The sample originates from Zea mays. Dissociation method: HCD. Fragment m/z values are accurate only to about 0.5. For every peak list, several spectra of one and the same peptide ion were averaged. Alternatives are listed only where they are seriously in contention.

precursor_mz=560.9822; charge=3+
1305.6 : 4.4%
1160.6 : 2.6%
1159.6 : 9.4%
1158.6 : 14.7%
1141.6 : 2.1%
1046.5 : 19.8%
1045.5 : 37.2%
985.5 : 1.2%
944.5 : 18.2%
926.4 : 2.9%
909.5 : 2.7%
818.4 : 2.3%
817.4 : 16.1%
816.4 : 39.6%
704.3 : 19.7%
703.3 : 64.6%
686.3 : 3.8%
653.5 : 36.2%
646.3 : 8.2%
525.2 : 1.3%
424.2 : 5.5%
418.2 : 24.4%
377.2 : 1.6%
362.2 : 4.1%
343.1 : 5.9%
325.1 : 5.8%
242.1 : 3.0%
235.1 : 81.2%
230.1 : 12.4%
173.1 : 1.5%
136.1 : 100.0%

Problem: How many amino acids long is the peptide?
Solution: Number of residues: 14.

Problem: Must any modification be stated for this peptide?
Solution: No, none.

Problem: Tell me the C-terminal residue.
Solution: R (arginine).

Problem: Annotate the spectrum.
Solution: 418.2 (y3); 646.3 (y5); 703.3 (y6); 816.4 (y7); 944.5 (y8); 1045.5 (y9); 1158.6 (y10); 1305.6 (y11); 653.5 (y11++); 686.3 (y6-NH3); 926.4 (y8-H2O); 1141.6 (y10-NH3); 424.2 (b7-H2O++); 235.1 (a2); 136.1 (imm(Y)); 704.3 (y6 isotope); 817.4 (y7 isotope); 1046.5 (y9 isotope); 1159.6 (y10 isotope)

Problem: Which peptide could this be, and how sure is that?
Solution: VYLFLTQLGIDKDR
Est. probability: 0.99

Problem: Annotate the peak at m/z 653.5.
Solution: The identity of the m/z 653.5 peak is y11++: the last 11 residues (FLTQLGIDKDR), charge 2+.

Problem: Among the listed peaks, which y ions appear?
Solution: y3, y5, y6, y7, y8, y9, y10 and y11.

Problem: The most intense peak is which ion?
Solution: That peak, m/z 136.1, is imm(Y): the immonium ion of tyrosine.